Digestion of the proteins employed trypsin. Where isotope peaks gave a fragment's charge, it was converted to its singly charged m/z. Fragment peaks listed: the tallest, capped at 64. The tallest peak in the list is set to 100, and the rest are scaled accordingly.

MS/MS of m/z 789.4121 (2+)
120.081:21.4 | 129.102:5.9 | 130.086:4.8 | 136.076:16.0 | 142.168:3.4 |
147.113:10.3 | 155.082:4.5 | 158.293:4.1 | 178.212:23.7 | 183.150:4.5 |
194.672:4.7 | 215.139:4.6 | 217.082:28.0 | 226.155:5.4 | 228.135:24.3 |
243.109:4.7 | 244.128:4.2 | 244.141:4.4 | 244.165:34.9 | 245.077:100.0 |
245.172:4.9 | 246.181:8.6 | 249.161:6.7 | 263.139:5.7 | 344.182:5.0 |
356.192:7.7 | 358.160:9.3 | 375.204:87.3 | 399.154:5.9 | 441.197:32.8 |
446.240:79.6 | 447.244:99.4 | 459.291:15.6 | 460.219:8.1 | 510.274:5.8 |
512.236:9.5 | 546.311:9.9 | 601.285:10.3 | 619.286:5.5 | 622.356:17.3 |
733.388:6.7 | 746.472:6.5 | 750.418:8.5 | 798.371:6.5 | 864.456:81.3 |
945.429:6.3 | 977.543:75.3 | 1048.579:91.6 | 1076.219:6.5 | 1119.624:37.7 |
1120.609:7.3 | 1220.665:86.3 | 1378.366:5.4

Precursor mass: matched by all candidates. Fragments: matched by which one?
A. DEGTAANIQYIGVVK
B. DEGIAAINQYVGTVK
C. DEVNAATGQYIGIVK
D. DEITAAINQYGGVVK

Best fit: D
The matched b and y ions number 3 for A, 3 for B, 3 for C and 13 for D.

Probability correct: 0.99
Explained peaks: 147.113 -> y1 | 246.181 -> y2 | 459.291 -> y5 | 622.356 -> y6 | 750.418 -> y7 | 864.456 -> y8 | 977.543 -> y9 | 1048.579 -> y10 | 1119.624 -> y11 | 1220.665 -> y12 | 245.077 -> b2 | 358.160 -> b3 | 601.285 -> b6 | 129.102 -> y1-H2O | 130.086 -> y1-NH3 | 733.388 -> y7-NH3 | 441.197 -> b4-H2O | 512.236 -> b5-H2O | 217.082 -> a2 | 215.139 -> internal IT | 228.135 -> internal IN | 243.109 -> internal NQ | 244.128 -> internal TAA | 344.182 -> internal EIT | 356.192 -> internal INQ | 136.076 -> imm. Y